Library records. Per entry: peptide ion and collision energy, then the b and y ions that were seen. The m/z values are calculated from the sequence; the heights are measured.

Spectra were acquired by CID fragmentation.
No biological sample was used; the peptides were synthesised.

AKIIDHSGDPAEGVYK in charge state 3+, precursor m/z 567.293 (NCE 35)
1. x=750.870, rel=10000, id=y14++
2. x=469.241, rel=6299, id=b9++
3. x=763.398, rel=4800, id=y7
4. x=694.328, rel=2300, id=y13++
5. x=382.203, rel=1801, id=y7++
6. x=200.139, rel=700, id=b2
7. x=580.273, rel=700, id=y11++
8. x=937.474, rel=700, id=b9
9. x=466.266, rel=600, id=y4
10. x=541.334, rel=600, id=b5
11. x=637.786, rel=600, id=y12++
12. x=695.852, rel=600, id=b14++
13. x=777.383, rel=500, id=b15++
14. x=935.447, rel=500, id=y9
15. x=313.223, rel=400, id=b3
16. x=383.216, rel=400, id=b7++
17. x=511.743, rel=400, id=y10++
18. x=595.309, rel=400, id=y5
19. x=678.393, rel=400, id=b6
20. x=1022.479, rel=400, id=y10
21. x=310.176, rel=300, id=y2
22. x=339.700, rel=300, id=b6++
23. x=426.307, rel=300, id=b4
24. x=617.807, rel=300, id=b12++
25. x=666.346, rel=300, id=y6
26. x=765.425, rel=300, id=b7
27. x=439.716, rel=200, id=y8++
28. x=517.767, rel=200, id=b10++
29. x=553.285, rel=200, id=b11++
30. x=646.318, rel=200, id=b13++
31. x=878.425, rel=200, id=y8
32. x=409.245, rel=100, id=y3
33. x=411.727, rel=100, id=b8++

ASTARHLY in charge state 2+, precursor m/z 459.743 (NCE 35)
1. x=369.206, rel=10000, id=b7++
2. x=624.321, rel=4900, id=b6
3. x=380.709, rel=2800, id=y6++
4. x=295.165, rel=1801, id=y2
5. x=312.664, rel=1500, id=b6++
6. x=424.225, rel=1300, id=y7++
7. x=182.081, rel=1000, id=y1
8. x=737.405, rel=1000, id=b7
9. x=659.362, rel=900, id=y5
10. x=760.410, rel=900, id=y6
11. x=487.262, rel=600, id=b5
12. x=432.224, rel=500, id=y3
13. x=588.325, rel=500, id=y4
14. x=159.076, rel=200, id=b2
15. x=330.185, rel=200, id=y5++

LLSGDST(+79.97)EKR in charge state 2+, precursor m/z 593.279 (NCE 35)
1. x=480.195, rel=10000, id=y8++
2. x=959.383, rel=4199, id=y8
3. x=536.737, rel=2400, id=y9++
4. x=303.214, rel=2100, id=y2
5. x=486.256, rel=1899, id=b5
6. x=227.175, rel=1801, id=b2
7. x=700.303, rel=1600, id=y5
8. x=432.257, rel=1200, id=y3
9. x=872.351, rel=1100, id=y7
10. x=436.679, rel=600, id=y7++
11. x=573.288, rel=600, id=b6
12. x=883.344, rel=600, id=b8
13. x=175.119, rel=500, id=y1
14. x=815.329, rel=500, id=y6
15. x=1011.439, rel=500, id=b9
16. x=314.207, rel=400, id=b3
17. x=350.655, rel=200, id=y5++
18. x=408.168, rel=200, id=y6++
19. x=613.271, rel=200, id=y4
20. x=754.302, rel=200, id=b7

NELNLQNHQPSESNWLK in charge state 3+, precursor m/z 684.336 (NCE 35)
1. x=904.458, rel=10000, id=y15++
2. x=847.916, rel=5601, id=y14++
3. x=790.894, rel=1801, id=y13++
4. x=670.323, rel=1400, id=y11++
5. x=734.352, rel=1000, id=y12++
6. x=960.479, rel=900, id=y8
7. x=896.406, rel=800, id=b15++
8. x=244.093, rel=700, id=b2
9. x=357.177, rel=700, id=b3
10. x=647.351, rel=700, id=y5
11. x=638.307, rel=500, id=b11++
12. x=546.265, rel=400, id=b9++
13. x=584.304, rel=400, id=b5
14. x=613.302, rel=400, id=y10++
15. x=471.220, rel=300, id=b4
16. x=480.743, rel=300, id=y8++
17. x=968.979, rel=300, id=y16++
18. x=482.236, rel=200, id=b8++
19. x=544.772, rel=200, id=y9++
20. x=776.394, rel=200, id=y6
21. x=863.426, rel=200, id=y7
22. x=952.948, rel=200, id=b16++
23. x=1091.523, rel=200, id=b9
24. x=594.791, rel=100, id=b10++
25. x=746.345, rel=100, id=b13++
26. x=803.366, rel=100, id=b14++
27. x=826.405, rel=100, id=b7
28. x=963.464, rel=100, id=b8